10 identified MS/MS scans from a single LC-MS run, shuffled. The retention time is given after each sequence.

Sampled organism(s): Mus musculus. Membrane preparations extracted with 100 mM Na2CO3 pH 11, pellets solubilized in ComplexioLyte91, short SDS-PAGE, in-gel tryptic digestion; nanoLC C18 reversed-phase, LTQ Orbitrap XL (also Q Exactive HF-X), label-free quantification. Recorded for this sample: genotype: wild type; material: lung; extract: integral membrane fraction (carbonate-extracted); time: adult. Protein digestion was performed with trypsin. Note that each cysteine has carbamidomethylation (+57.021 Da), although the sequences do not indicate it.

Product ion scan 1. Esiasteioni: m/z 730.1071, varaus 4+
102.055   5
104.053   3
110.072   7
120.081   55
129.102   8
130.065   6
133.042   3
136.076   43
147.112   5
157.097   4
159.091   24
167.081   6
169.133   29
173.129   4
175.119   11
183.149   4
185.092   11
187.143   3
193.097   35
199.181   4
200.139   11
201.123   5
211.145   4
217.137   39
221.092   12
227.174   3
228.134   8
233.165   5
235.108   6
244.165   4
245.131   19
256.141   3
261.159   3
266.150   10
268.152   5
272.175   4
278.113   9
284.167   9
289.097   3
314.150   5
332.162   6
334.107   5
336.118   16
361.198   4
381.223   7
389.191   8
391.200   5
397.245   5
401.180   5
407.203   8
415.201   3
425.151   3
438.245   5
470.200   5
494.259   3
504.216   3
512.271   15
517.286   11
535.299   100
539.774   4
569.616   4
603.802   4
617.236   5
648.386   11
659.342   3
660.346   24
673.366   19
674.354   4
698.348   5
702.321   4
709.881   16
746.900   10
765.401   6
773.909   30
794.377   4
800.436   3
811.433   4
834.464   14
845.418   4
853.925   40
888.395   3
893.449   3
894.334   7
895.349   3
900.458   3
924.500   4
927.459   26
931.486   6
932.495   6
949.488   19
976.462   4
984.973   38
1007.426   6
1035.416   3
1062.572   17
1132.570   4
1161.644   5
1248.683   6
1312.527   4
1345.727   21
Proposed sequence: IMSSPWGEM[Oxidation]YNIFPSVLDWIPGPHK (99%)
Peak assignments:
- y5, 535.299
- imm(F), 120.081
- imm(Y), 136.076
- a2, 217.137
- imm(W), 159.091
- y12, 1345.727
- b2, 245.131
- y12++, 673.366
- y8, 949.488
- y9, 1062.572
- int PSVLD, 512.271
- y7, 834.464
- int NI-CO, 200.139
- int SP, 185.092
- y6, 648.386
- y13++, 746.900
- int YN, 278.113
- y2, 284.167
- int NI, 228.134
- int PGPH, 389.191
- y1-H2O, 129.102
- y3, 381.223
- imm(H), 110.072
- int SP-H2O, 167.081
- y8-H2O isotope, 932.495
- a9, 1007.426
- y11, 1248.683
- b3, 332.162
- y8-H2O, 931.486
- y4, 438.245
- int PSVLDW, 698.348
- imm(E), 102.055
- int PWGEM[Oxidation], 617.236
- y5++, 268.152
- y10, 1161.644
- int GEM[Oxidation], 334.107
- b3-H2O, 314.150
- y1, 147.112
- int YNI, 391.200
- b4-H2O, 401.180
- int IF-CO, 233.165
- int PSVL, 397.245
- int PWGE, 470.200
- b11, 1312.527
- int IP-CO, 183.149
- int SP-CO, 157.097
- b6, 702.321
- int IP, 211.145
- b8, 888.395
- imm(M), 104.053
- b9, 1035.416
- int IF, 261.159
- int M[Oxidation]YN, 425.151
tR = 141.4 min

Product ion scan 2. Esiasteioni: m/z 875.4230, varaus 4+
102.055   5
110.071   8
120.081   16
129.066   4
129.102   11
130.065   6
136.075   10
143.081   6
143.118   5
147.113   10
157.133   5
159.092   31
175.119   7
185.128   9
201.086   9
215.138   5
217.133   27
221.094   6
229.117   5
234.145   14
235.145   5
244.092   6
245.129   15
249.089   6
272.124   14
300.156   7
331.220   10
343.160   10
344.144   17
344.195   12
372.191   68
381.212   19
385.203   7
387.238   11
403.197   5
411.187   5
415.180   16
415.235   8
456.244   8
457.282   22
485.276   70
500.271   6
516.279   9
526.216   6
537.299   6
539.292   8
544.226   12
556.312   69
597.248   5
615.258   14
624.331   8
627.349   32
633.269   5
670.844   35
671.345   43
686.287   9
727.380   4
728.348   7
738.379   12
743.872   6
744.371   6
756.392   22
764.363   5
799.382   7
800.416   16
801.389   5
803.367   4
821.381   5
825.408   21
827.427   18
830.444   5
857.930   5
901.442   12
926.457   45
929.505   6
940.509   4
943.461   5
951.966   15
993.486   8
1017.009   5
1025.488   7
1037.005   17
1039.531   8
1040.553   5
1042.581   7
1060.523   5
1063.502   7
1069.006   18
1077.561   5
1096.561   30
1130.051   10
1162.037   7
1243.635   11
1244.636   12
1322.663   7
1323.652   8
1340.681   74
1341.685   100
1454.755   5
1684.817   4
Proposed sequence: M[Oxidation]TPFSAIGLELWSM[Oxidation]TSDIFFDNFIISGDRR (99%)
Peak assignments:
- imm(W), 159.092
- y18++, 1069.006
- y18-CH4SO++, 1037.005
- y13++, 800.416
- imm(F), 120.081
- y16++, 951.966
- y15++, 901.442
- y2, 331.220
- y17-CH4SO++, 993.486
- y9++, 539.292
- b10, 1063.502
- y17++, 1025.488
- y19++, 1162.037
- y1, 175.119
- y11-NH3, 1322.663
- y12++ isotope, 744.371
- b2, 249.089
- a2, 221.094
- y12++, 743.872
- b8, 821.381
- y16-NH3++, 943.461
- y14++, 857.930
- b7, 764.363
- y9, 1077.561
- imm(E), 102.055
- b6-H2O, 633.269
- b8-H2O, 803.367
tR = 149.0 min

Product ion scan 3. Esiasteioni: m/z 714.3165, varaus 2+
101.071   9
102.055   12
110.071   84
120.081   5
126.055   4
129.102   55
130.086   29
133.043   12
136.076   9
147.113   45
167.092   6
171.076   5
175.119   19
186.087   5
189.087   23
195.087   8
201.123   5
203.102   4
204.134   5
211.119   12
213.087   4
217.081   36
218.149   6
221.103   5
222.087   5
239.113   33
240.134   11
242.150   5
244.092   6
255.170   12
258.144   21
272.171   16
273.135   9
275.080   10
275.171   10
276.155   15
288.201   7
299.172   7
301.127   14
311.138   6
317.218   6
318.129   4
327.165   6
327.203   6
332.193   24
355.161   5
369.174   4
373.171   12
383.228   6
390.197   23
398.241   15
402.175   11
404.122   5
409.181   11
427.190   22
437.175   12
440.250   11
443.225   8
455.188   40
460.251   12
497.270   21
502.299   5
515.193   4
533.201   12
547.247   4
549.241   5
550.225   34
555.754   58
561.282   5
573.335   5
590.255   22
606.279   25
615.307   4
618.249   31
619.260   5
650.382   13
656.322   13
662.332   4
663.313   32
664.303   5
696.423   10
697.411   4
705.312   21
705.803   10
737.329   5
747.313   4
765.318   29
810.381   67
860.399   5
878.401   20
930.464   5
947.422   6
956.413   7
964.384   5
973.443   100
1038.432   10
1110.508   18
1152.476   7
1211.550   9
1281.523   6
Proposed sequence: SETHYFLCNEK (99%)
Peak assignments:
- y7, 973.443
- imm(H), 110.071
- y6, 810.381
- y8++, 555.754
- y1-H2O, 129.102
- y1, 147.113
- b4, 455.188
- b2, 217.081
- y4, 550.225
- int TH, 239.113
- y5, 663.313
- b5, 618.249
- b6, 765.318
- y1-NH3, 130.086
- y9++, 606.279
- y3, 390.197
- a2, 189.087
- a5, 590.255
- a4, 427.190
- y2-H2O, 258.144
- precursor-H2O++, 705.312
- b7, 878.401
- y8, 1110.508
- y2, 276.155
- int HY, 301.127
- int TH-CO, 211.119
- b4-H2O, 437.175
- imm(E), 102.055
- y3-NH3, 373.171
- imm(C(cam)), 133.043
- y4-NH3, 533.201
- int THY, 402.175
- precursor-NH3++, 705.803
- b8, 1038.432
- int CN, 275.080
- imm(Y), 136.076
- y9, 1211.550
- int HY-CO, 273.135
- y7-NH3, 956.413
- b9, 1152.476
- int NE, 244.092
- int YF, 311.138
- b10, 1281.523
- a6, 737.329
- int TH-H2O, 221.103
- int THYF, 549.241
- int CNE, 404.122
- int HYFL, 561.282
- b7-H2O, 860.399
- imm(F), 120.081
- b3, 318.129
- y8-NH3++, 547.247
- b6-H2O, 747.313
tR = 57.7 min

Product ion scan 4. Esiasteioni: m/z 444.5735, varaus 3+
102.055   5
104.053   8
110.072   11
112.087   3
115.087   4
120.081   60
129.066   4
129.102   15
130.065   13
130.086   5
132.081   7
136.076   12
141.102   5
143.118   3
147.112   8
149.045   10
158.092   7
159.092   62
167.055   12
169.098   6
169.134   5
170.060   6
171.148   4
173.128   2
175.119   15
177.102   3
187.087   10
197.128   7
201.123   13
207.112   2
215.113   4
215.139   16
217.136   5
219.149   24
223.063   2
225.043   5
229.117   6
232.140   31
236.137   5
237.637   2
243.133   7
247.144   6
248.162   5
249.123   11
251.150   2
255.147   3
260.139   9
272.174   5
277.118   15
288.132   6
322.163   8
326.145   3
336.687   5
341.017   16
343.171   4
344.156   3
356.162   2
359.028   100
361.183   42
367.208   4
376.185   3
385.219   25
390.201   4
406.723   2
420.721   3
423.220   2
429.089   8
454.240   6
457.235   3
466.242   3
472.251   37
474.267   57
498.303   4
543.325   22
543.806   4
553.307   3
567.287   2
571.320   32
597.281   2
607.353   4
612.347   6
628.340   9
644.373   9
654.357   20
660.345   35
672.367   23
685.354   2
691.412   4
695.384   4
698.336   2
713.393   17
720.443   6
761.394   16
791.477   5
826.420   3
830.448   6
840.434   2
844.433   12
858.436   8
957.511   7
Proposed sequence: RLDSVTWLEGR (99%)
Peak assignments:
- imm(W), 159.092
- y4, 474.267
- y3, 361.183
- b4, 472.251
- y5, 660.345
- b5, 571.320
- y2, 232.140
- b3, 385.219
- b6, 672.367
- a5, 543.325
- b6-H2O, 654.357
- y6, 761.394
- int LE-CO, 215.139
- y1, 175.119
- int VT, 201.123
- a6, 644.373
- int TW-CO, 260.139
- y5-NH3++, 322.163
- y1-NH3, 158.092
- int LE, 243.133
- int TW, 288.132
- b4-H2O, 454.240
- int LD, 229.117
- imm(E), 102.055
- b6++, 336.687
- y2-NH3, 215.113
- b3-H2O, 367.208
- y3-H2O, 343.171
- imm(R-NH3), 112.087
- y3-NH3, 344.156
- b7-H2O++, 420.721
- b5-H2O, 553.307
- b7-H2O, 840.434
- y4++, 237.637
- int VT-CO, 173.128
tR = 89.2 min

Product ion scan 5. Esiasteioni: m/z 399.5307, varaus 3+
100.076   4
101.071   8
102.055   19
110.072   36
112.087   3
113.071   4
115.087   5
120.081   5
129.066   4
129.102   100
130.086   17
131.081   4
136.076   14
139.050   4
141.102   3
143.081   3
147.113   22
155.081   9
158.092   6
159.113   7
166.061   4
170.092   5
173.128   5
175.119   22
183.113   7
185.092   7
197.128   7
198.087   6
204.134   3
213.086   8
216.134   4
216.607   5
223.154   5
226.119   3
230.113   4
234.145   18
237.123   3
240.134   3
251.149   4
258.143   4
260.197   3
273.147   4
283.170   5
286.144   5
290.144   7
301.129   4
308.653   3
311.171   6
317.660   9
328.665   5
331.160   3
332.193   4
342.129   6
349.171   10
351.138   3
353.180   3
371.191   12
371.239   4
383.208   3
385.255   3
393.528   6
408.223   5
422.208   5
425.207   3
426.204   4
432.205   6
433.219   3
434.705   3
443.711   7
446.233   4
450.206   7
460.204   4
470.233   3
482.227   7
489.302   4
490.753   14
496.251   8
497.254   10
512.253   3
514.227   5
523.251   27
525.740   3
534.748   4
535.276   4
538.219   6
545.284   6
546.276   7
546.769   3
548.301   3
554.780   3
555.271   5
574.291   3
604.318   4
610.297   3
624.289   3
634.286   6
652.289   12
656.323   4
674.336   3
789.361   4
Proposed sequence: SSKEIETQM[Oxidation]K (95%)
Peak assignments:
- y1-H2O, 129.102
- y4, 523.251
- y1, 147.113
- imm(E), 102.055
- y1-NH3, 130.086
- y5, 652.289
- imm(Q), 101.071
- b8-NH3++, 443.711
- y9-H2O++, 546.276
- b5, 545.284
- y5-H2O, 634.286
- precursor-H2O+++, 393.528
- b4, 432.205
- b3-NH3, 286.144
- b6-H2O++, 328.665
- y9++, 555.271
- b4++, 216.607
- y3, 422.208
- b5++, 273.147
- b6-H2O, 656.323
- b9++, 525.740
- y9-NH3++, 546.769
- b6, 674.336
- b3-H2O++, 143.081
tR = 21.0 min

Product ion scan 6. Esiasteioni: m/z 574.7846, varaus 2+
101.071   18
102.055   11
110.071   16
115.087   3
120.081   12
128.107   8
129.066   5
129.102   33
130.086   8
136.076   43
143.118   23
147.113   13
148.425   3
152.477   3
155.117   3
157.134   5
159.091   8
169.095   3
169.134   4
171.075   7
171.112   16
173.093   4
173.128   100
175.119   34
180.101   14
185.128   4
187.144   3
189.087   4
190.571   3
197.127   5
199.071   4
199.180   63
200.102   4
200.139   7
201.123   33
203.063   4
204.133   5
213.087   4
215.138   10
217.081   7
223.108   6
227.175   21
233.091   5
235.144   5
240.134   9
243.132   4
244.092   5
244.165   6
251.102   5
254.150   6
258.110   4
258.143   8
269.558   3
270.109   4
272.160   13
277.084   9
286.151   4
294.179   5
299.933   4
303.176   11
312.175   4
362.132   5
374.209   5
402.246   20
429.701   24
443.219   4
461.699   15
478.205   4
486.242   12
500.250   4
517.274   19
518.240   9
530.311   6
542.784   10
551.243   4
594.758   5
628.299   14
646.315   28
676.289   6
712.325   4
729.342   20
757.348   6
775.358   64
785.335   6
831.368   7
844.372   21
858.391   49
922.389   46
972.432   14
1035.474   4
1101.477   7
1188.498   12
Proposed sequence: LLM[Oxidation]EEDVQR (99%)
Peak assignments:
- y6, 775.358
- a2, 199.180
- y7-CH4SO, 858.391
- y7, 922.389
- y1, 175.119
- y5, 646.315
- y7-CH4SO++, 429.701
- b2, 227.175
- y3, 402.246
- y4, 517.274
- imm(Q), 101.071
- y7++, 461.699
- y5-H2O, 628.299
- y8-CH4SO++, 486.242
- y2, 303.176
- imm(E), 102.055
- precursor-CH4SO++, 542.784
- y8++, 518.240
- y6-H2O, 757.348
- b3, 374.209
- y2-NH3, 286.151
- y4-NH3, 500.250
- y8, 1035.474
Likely interfering peptide: TVAVYSEQDTGQMHR [z=3] - b2 201.123, b3 272.160, y2 312.175, y3 443.219, y6 729.342, y7 844.372, y8 972.432, y9 1101.477, y10 1188.498
tR = 51.3 min

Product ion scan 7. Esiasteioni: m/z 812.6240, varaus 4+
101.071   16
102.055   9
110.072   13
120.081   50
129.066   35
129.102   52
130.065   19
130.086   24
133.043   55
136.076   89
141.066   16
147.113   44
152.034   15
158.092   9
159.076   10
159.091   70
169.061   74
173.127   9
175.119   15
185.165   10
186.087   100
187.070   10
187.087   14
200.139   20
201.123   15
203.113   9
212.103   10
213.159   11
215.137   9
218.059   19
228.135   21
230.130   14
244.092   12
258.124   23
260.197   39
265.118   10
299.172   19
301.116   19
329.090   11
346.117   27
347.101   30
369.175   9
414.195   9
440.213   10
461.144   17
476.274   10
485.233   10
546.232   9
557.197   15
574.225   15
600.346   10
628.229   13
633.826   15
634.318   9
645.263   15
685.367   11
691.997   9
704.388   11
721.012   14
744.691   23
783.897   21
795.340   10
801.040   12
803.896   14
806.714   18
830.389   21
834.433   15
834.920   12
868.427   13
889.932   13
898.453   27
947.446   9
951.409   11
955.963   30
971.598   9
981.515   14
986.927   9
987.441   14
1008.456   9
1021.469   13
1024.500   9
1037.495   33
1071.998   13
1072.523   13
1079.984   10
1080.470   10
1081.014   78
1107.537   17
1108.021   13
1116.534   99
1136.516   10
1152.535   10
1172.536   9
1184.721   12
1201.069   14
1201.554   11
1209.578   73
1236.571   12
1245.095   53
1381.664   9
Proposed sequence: GQCGENLAWASYDQTGKDVADRWYSEIK (99%)
Peak assignments:
- b2, 186.087
- y19++, 1116.534
- imm(Y), 136.076
- y18++, 1081.014
- b2-NH3, 169.061
- y20++, 1209.578
- imm(W), 159.091
- imm(C(cam)), 133.043
- y21++, 1245.095
- y1-H2O, 129.102
- y1, 147.113
- y2, 260.197
- y17++, 1037.495
- int CGE, 347.101
- y16++, 955.963
- y15++, 898.453
- b3, 346.117
- y1-NH3, 130.086
- y19+++, 744.691
- int AW, 258.124
- y21+++, 830.389
- int NL, 228.135
- y13++, 783.897
- int NL-CO, 200.139
- int NLA, 299.172
- int GEN, 301.116
- int CG, 218.059
- y20+++, 806.714
- int CGEN, 461.144
- y19-H2O++, 1107.537
- int AS-H2O, 141.066
- imm(Q), 101.071
- y14++, 834.433
- y10++, 633.826
- y7, 981.515
- y18+++, 721.012
- y20-NH3++, 1201.069
- y4-NH3++, 230.130
- y26+++, 1021.469
- y18-H2O++, 1071.998
- y15-NH3++, 889.932
- y19-NH3++, 1108.021
- y21-NH3++, 1236.571
- int EN, 244.092
- b3-NH3, 329.090
- y4, 476.274
- int GE, 187.070
- int AS, 159.076
- int GENL, 414.195
- y11, 1381.664
- imm(E), 102.055
- y16-NH3++, 947.446
- y17+++, 691.997
- a2, 158.092
tR = 122.6 min

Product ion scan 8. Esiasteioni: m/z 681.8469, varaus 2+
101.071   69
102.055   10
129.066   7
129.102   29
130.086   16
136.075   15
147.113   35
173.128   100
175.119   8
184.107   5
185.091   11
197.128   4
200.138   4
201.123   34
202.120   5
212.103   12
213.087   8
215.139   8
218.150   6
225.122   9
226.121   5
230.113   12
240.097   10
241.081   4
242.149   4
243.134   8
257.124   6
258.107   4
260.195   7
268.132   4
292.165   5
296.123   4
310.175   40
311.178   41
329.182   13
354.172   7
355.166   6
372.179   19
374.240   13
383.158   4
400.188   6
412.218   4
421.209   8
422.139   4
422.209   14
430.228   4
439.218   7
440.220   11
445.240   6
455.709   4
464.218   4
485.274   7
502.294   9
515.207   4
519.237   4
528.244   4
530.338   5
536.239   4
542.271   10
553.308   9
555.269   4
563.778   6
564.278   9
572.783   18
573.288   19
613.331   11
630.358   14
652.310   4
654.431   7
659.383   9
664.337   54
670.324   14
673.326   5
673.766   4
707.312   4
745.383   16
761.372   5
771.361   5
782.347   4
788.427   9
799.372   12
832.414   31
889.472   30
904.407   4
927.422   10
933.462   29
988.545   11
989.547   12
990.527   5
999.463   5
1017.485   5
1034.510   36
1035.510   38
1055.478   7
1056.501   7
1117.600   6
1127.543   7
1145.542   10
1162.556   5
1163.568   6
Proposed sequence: SLQTTSDQQNIK (99%)
Peak assignments:
- a2, 173.128
- imm(Q), 101.071
- y9 isotope, 1035.510
- y9, 1034.510
- y1, 147.113
- b2, 201.123
- y7, 832.414
- y1-H2O, 129.102
- y8, 933.462
- y10-H2O++ isotope, 573.288
- y10-H2O++, 572.783
- y6, 745.383
- y1-NH3, 130.086
- y5, 630.358
- b3, 329.182
- y3, 374.240
- y5-NH3, 613.331
- y10-NH3, 1145.542
- y4, 502.294
- y2, 260.195
- y4-NH3, 485.274
- y9-NH3, 1017.485
- precursor-NH3++, 673.326
- b4-H2O, 412.218
- b4, 430.228
Likely interfering peptide: ERQQQEQQVTEENLRK [z=3] - y4 530.338, b4 542.271, y5 659.383, b5 670.324, y6 788.427, b6 799.372, y7 889.472, b7 927.422, y8 988.545, b8 1055.478
tR = 36.5 min

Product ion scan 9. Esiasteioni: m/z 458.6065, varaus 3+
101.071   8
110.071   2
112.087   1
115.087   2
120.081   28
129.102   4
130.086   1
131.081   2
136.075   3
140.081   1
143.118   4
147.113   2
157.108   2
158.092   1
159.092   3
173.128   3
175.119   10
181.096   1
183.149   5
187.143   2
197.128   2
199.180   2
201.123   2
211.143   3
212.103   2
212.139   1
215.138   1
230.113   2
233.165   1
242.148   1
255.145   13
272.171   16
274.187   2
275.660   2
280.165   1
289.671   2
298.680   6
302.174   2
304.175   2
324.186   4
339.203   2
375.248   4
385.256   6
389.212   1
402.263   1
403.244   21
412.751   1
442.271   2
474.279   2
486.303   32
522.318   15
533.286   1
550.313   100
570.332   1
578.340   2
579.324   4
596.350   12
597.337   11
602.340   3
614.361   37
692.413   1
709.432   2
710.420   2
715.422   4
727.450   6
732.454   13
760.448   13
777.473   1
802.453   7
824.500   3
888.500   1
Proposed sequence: RFVFPLQTIPR (99%)
Peak assignments:
- b4, 550.313
- y5, 614.361
- y4, 486.303
- imm(F), 120.081
- b3, 403.244
- y2, 272.171
- a4, 522.318
- b6, 760.448
- y2-NH3, 255.145
- a6, 732.454
- y5-H2O, 596.350
- y5-NH3, 597.337
- y1, 175.119
- imm(Q), 101.071
- y5-H2O++, 298.680
- y6, 727.450
- y3, 385.256
- int PL-CO, 183.149
- a3, 375.248
- b5++, 324.186
- y7, 824.500
- int PL, 211.143
- b4++, 275.660
- int TI-CO, 187.143
- y6-H2O, 709.432
- int PLQ, 339.203
- int TI-H2O, 197.128
- y1-H2O, 157.108
- int QT-H2O, 212.103
- b2, 304.175
- y6-NH3, 710.420
- int QT, 230.113
- y1-NH3, 158.092
- int TI, 215.138
- b4-NH3, 533.286
- b7, 888.500
- imm(R-NH3), 112.087
- y7++, 412.751
- int LQ, 242.148
tR = 104.9 min

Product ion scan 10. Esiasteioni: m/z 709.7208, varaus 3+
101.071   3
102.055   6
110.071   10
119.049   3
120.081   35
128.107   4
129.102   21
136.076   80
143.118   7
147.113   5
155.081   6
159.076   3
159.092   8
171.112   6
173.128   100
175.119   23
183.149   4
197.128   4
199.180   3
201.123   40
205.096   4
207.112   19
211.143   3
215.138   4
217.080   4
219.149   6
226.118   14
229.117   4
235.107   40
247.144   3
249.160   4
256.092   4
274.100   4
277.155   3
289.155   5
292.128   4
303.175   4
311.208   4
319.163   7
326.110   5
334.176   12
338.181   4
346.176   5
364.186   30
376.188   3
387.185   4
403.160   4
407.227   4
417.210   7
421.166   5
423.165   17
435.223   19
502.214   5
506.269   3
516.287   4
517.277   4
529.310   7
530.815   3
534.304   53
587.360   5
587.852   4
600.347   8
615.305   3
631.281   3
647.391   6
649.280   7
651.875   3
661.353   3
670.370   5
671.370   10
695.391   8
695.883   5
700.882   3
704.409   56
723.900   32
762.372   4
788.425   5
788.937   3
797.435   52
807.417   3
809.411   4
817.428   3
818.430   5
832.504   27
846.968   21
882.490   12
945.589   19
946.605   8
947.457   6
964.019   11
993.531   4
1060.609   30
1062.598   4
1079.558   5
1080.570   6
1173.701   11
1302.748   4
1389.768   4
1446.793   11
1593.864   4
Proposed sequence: SIYAVFGSEIDLKGIPVYR (99%)
Peak assignments:
- a2, 173.128
- imm(Y), 136.076
- y6, 704.409
- y4, 534.304
- b15++, 797.435
- int YA, 235.107
- b2, 201.123
- imm(F), 120.081
- y13++, 723.900
- b3, 364.186
- y9, 1060.609
- y7, 832.504
- y1, 175.119
- y15++, 846.968
- y8, 945.589
- int YA-CO, 207.112
- b4, 435.223
- int YAV, 334.176
- y16++, 882.490
- y17++, 964.019
- y10, 1173.701
- y13, 1446.793
- y12++, 695.391
- b4-H2O, 417.210
- int AV-CO, 143.118
- imm(E), 102.055
- int VF-CO, 219.149
- y5, 647.391
- int AV, 171.112
- y10++, 587.360
- b15-H2O++, 788.425
- b3-H2O, 346.176
- y4-NH3, 517.277
- b15, 1593.864
- y12, 1389.768
- y11, 1302.748
- y2, 338.181
- int IP-CO, 183.149
- int FG, 205.096
- int PV, 197.128
- a4, 407.227
- int ID, 229.117
- int IY-CO, 249.160
- b5-H2O, 516.287
- int FGS, 292.128
- int SE, 217.080
- int GSEI, 387.185
- y11++, 651.875
- y9++, 530.815
- int IP, 211.143
- int VF, 247.144
- int IY, 277.155
tR = 132.2 min